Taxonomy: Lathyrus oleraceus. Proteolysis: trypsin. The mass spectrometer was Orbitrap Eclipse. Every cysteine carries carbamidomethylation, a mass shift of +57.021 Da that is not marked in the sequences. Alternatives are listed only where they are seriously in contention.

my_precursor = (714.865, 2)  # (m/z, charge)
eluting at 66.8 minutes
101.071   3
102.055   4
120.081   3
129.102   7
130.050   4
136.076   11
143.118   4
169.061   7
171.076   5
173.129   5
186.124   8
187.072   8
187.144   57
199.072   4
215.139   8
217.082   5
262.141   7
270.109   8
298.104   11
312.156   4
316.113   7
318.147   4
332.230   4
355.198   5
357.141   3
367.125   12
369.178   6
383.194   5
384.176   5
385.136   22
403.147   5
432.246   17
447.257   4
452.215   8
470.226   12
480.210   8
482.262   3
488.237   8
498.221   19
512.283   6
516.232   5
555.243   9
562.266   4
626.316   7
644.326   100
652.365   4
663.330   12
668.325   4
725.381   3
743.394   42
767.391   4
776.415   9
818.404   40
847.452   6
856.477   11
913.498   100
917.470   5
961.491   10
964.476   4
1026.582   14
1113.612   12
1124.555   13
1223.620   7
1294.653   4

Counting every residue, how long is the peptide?
14 residues long.

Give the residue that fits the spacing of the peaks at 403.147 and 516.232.
The peaks are 113.085 apart, matching leucine or isoleucine (L/I) with residue mass 113.084.

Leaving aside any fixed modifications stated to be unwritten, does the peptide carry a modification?
Yes, deamidation on Q3.

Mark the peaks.
102.055 a1 | 129.102 y1-18 | 169.061 b2-18 | 187.072 b2 | 199.072 Q[Deamidated]S-18 internal | 217.082 Q[Deamidated]S internal | 262.141 y2 | 270.109 PDG internal | 298.104 b3-18 | 312.156 VPD internal | 316.113 b3 | 369.178 VPDG internal | 383.194 PDGI internal | 385.136 b4-18 | 403.147 b4 | 432.246 y4 | 488.237 a5 | 498.221 b5-18 | 516.232 b5 | 555.243 b6-18 | 626.316 y6-18 | 644.326 y6 | 668.325 b7-18 | 725.381 y7-18 | 743.394 y7 | 767.391 b8-18 | 856.477 y8 | 913.498 y9 | 1026.582 y10 | 1113.612 y11

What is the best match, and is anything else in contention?
  EGQ[Deamidated]SIGIVPDGIDK [confident]

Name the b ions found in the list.
b2, b3, b4 and b5.